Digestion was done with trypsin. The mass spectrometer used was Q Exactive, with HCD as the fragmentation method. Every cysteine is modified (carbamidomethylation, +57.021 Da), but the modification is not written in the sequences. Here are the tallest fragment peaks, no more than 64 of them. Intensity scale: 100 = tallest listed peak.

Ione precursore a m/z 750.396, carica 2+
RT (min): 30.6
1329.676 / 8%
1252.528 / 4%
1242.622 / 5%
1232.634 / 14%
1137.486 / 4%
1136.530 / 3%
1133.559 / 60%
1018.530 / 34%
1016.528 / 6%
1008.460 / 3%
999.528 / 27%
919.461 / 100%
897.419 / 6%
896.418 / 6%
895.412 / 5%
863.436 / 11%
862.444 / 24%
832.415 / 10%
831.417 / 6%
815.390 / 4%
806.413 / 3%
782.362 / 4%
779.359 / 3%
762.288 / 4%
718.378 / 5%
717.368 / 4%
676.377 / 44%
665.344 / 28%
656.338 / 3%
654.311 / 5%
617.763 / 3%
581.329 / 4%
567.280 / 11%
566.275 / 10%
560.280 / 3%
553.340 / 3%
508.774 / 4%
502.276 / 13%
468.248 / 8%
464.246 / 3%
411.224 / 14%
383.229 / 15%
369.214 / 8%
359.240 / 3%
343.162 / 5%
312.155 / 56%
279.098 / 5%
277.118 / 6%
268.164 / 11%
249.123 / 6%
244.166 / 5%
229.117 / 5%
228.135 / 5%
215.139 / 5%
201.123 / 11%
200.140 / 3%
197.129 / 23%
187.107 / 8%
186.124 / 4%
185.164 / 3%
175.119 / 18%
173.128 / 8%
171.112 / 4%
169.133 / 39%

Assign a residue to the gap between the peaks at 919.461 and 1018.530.
Observed difference: 99.069. Matching residue: valine (V). Residue mass: 99.068.

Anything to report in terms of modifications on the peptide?
No reportable modification.

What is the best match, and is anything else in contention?
GLPVDVGGEPGYAIR
Confidence: firm
Other possibilities: none found

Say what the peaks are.
175.119 y1, 359.240 y3, 676.377 y6, 862.444 y8, 919.461 y9, 1018.530 y10, 1133.559 y11, 567.280 y11++, 1232.634 y12, 1329.676 y13, 665.344 y13++, 171.112 b2, 268.164 b3, 581.329 b6, 656.338 y13-H2O++, 464.246 b5-H2O, 169.133 internal-PV-CO, 197.129 internal-PV, 312.155 internal-PVD, 343.162 internal-VGGE, 411.224 internal-PVDV, 468.248 internal-PVDVG

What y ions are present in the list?
y1, y3, y6, y8, y9, y10, y11, y12 and y13.

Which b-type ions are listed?
b2, b3 and b6.

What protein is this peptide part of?
Long chain acyl-CoA synthetase 9, chloroplastic (LOC104217183, A0A1U7VTD8, Nicotiana sylvestris), residues 28 to 42 (shared; other genes: 2).